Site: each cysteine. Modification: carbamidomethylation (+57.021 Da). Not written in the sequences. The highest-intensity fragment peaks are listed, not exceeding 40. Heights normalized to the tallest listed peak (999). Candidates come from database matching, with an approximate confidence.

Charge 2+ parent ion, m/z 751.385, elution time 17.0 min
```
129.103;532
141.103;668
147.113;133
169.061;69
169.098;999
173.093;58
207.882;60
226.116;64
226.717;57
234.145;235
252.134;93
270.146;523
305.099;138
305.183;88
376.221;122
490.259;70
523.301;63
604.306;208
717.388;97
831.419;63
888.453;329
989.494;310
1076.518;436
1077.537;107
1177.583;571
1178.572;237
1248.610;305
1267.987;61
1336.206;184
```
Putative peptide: GVPATSTGNLNNAASK (very strong, 99%)
Chemical formula: C61H104N20O24; Monoisotopic mass: 1500.7532 Da; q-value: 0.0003; Measured neutral mass: 1500.755 Da; Residues whose order the peaks leave open: G1-P3
Identified fragments: 169.098 internal-PA, 141.103 internal-PA-CO, 1177.583 y12, 129.103 a2, 270.146 internal-PAT, 1076.518 y11, 888.453 y9, 989.494 y10, 1248.610 y13, 234.145 y2, 604.306 y6, 147.113 y1, 376.221 y4, 717.388 y7, 252.134 internal-PAT-H2O, 305.183 y3, 490.259 y5, 831.419 y8, 173.093 internal-AT

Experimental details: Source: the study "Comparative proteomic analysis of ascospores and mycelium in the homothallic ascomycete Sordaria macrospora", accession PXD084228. Derived from Sordaria macrospora. Recorded for this sample: genotype: wild type; medium: SWG medium. Proteolysis: trypsin. Recorded with HCD fragmentation (instrument: Q Exactive HF).